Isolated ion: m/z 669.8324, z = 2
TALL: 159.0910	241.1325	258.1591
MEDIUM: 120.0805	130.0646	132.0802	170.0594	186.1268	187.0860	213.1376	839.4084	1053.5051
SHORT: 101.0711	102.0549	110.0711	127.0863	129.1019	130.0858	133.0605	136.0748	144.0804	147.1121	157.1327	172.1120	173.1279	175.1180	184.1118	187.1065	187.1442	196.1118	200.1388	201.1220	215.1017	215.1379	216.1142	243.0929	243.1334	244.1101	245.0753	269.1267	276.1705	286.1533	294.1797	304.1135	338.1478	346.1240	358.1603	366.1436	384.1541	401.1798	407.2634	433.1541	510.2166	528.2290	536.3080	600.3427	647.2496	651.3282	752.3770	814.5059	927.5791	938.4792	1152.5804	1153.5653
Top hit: WVDVSTDELFK (prob. 99%)
Modifications: none
Chemical formula: C62H91N13O20
Precursor error: -0.1 ppm
Bond coverage: 10 of 10
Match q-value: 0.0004
Observed mass: 1337.650 Da
Residues the ladder does not order: none
Peak identities: 102.0549 (E immonium), 120.0805 (F immonium), 129.1019 (y1-18), 130.0858 (y1-17), 147.1121 (y1), 159.0910 (W immonium), 187.1065 (internal VS), 215.1017 (internal VD), 215.1379 (internal EL-28), 243.1334 (internal EL), 245.0753 (internal DE), 258.1591 (a2), 276.1705 (y2-18), 286.1533 (b2), 294.1797 (y2), 304.1135 (internal STD), 346.1240 (internal TDE), 358.1603 (internal DEL), 401.1798 (b3), 407.2634 (y3), 433.1541 (internal STDE), 536.3080 (y4), 651.3282 (y5), 752.3770 (y6), 839.4084 (y7), 938.4792 (y8), 1053.5051 (y9), 1152.5804 (y10)

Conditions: Protein digestion was performed with trypsin. The peptides were measured on Q Exactive. Fragment peaks have been charge-reduced to 1+ wherever their charge could be determined.